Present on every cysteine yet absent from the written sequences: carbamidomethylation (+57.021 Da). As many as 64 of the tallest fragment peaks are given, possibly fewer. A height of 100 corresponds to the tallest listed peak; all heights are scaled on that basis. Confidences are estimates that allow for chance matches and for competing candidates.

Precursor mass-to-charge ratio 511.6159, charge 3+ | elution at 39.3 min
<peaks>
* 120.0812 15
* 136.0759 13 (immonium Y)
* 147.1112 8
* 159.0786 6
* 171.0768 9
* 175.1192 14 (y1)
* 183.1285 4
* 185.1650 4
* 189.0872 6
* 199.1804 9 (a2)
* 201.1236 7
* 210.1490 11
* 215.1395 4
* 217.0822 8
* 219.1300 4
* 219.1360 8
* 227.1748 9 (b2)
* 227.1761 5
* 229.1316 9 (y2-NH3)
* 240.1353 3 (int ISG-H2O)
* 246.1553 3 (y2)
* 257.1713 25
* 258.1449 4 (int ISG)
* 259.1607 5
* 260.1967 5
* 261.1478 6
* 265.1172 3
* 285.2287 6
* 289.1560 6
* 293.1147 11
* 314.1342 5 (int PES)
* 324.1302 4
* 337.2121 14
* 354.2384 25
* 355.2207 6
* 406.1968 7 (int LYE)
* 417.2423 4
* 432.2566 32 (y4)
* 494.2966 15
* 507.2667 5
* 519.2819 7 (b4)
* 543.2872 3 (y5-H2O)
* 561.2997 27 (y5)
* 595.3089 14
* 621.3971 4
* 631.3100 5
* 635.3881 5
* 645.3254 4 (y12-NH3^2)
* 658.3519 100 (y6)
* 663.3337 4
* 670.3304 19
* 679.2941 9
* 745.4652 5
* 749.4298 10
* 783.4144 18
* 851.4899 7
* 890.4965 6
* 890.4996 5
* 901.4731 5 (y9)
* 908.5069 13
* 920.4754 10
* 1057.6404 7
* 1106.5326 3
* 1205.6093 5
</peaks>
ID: ILYEISGVPESVAR - confident, 99%
Modified residues: none | Theoretical neutral mass: 1531.8246 Da | Bonds covered: 8 of 13 | Measured neutral mass: 1531.826 Da

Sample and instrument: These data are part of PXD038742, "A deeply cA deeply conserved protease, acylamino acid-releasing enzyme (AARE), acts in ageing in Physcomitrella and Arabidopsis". Cleavage enzyme: trypsin. Measurements were performed with Q Exactive as the instrument.